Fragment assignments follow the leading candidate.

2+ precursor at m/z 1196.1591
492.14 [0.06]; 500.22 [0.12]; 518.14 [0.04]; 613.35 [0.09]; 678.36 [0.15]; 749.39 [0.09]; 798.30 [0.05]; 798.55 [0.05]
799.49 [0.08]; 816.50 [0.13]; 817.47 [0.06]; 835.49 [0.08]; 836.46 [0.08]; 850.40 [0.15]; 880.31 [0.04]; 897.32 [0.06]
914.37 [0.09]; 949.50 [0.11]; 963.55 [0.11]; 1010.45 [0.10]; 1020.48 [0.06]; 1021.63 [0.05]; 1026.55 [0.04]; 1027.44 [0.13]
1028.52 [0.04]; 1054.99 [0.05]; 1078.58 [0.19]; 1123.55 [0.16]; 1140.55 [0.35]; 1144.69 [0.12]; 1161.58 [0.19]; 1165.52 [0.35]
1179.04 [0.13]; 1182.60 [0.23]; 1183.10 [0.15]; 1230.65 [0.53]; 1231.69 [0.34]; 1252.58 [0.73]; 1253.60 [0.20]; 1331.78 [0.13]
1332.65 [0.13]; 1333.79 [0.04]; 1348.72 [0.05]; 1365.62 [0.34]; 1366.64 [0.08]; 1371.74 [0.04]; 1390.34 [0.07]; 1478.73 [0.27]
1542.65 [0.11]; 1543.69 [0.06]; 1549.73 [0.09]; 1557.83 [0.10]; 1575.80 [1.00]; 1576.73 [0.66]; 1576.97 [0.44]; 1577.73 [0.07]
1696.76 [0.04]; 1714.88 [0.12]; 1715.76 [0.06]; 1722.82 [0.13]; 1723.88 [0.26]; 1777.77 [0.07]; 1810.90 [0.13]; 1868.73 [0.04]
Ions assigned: y7 at 835.49, y8 at 949.50, y9 at 1020.48, y11 at 1230.65, y12 at 1331.78, y13 at 1478.73, y14 at 1575.80, y15 at 1722.82, y19^2 at 1054.99, b8 at 816.50, b11 at 1161.58, b13 at 1371.74, y14-18 at 1557.83, b8-18 at 798.30, b8-17 at 799.49, y11 isotope at 1231.69, y12 isotope at 1332.65, y14 isotope at 1576.73
Likeliest peptide: VAIIGQSFPFTPIANPAYFIPK [high]
Elemental formula: C118H175N25O28
Monoisotopic mass: 2390.3038 Da
Precursor error: -0.1 ppm
Share of listed intensity explained: 40%
Backbone bonds with an ion: 9 of 21
Neutral mass: 2390.304 Da
Order not shown by the fragments: V1-I3, I4-S7, P12-I13, P16-K22

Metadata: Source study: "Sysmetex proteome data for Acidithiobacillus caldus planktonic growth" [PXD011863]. The sample under study is from Acidithiobacillus caldus. Sample conditions: material: planktonic cells. For digestion, trypsin was used. Spectrometer: LTQ Orbitrap Elite. Fragment m/z values are accurate only to about 0.5.